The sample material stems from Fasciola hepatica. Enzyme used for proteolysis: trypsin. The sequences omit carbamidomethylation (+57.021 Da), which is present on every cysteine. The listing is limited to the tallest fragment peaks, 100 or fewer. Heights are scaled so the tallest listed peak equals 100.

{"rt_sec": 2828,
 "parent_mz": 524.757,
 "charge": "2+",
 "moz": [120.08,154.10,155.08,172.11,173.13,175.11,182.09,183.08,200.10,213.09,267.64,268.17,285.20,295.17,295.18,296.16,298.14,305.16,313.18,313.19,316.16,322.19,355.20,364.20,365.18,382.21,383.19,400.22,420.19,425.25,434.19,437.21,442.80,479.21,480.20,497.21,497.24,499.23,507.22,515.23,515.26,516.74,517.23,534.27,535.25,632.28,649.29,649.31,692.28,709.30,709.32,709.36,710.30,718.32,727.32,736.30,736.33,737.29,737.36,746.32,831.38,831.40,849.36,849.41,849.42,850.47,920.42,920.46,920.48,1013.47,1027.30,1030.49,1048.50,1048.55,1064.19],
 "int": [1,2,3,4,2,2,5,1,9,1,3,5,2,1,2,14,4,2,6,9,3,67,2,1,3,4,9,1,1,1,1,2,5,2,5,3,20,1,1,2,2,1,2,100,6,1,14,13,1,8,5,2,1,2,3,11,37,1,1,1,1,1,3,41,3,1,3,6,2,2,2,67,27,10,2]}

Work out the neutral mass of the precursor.
Mass (neutral) 1047.499 Da, computed as (m/z − 1.00728) × 2.

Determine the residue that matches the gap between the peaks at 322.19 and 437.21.
Between the peaks lies a gap of 115.02, matching aspartate (D), for which the residue mass is 115.03.

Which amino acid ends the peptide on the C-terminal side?
Arginine, R.

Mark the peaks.
y(2)	322.19
y(3)	437.21
y(4)	534.27
y(4)++	267.64
y(5)	649.29
y(6)	736.33
y(7)	849.41
y(8)	920.46
b(2)	200.10
b(4)	400.22
b(7)	727.32
y(2)-NH3	305.16
y(3)-NH3	420.19
y(4)-NH3	517.23
y(6)-H2O	718.32
y(7)-H2O	831.40
b(2)-H2O	182.09
b(2)-NH3	183.08
b(3)-NH3	296.16
b(4)-H2O	382.21
b(4)-NH3	383.19
b(5)-H2O	497.24
b(7)-H2O	709.32
b(7)-NH3	710.30
a(2)	172.11
a(3)	285.20
parent	1048.50
DP internal	213.09
immonium F	120.08

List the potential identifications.
QALSDPDFR, confident

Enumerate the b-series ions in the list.
b2, b4 and b7.

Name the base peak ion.
Ion: y(4). m/z: 534.27. Corresponds to the last 4 residues (PDFR), charge 1+.

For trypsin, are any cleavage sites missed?
No site was missed.

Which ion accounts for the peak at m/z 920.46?
The peak at m/z 920.46 is assigned to y(8), which represents the last 8 residues (ALSDPDFR), charge 1+.